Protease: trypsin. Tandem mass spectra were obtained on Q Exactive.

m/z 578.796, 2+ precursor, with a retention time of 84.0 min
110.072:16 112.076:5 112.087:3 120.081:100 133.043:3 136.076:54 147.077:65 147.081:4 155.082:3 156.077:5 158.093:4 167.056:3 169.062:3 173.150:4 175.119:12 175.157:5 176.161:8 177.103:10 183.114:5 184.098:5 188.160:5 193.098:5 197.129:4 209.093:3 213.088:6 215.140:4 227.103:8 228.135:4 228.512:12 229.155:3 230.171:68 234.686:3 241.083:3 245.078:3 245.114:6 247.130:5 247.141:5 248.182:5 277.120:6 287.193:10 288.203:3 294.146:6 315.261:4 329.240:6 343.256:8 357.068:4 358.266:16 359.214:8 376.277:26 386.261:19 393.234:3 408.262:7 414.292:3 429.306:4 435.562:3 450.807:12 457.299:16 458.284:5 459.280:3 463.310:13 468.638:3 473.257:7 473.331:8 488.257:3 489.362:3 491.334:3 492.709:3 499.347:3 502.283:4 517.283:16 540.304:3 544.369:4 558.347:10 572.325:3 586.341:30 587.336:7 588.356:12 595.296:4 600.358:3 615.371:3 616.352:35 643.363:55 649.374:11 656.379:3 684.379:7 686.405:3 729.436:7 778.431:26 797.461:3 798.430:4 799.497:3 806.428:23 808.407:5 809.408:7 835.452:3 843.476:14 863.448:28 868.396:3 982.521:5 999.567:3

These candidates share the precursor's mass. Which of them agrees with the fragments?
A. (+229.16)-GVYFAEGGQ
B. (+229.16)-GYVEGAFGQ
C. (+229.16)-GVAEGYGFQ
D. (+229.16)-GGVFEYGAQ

C fits best.

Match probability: 99%
Ions assigned: imm(F) = 120.08, imm(Y) = 136.08, y1+ = 147.08, intact tag = 230.17, y2-NH3+ = 277.12, b1+ = 287.19, y2+ = 294.15, a2+ = 358.27, b2+ = 386.26, a3+ = 429.31, b3+ = 457.30, a4+ = 558.35, b4+ = 586.34, a5+ = 615.37, b5+ = 643.36, a6+ = 778.43, b6+ = 806.43, a7+ = 835.45, b7+ = 863.45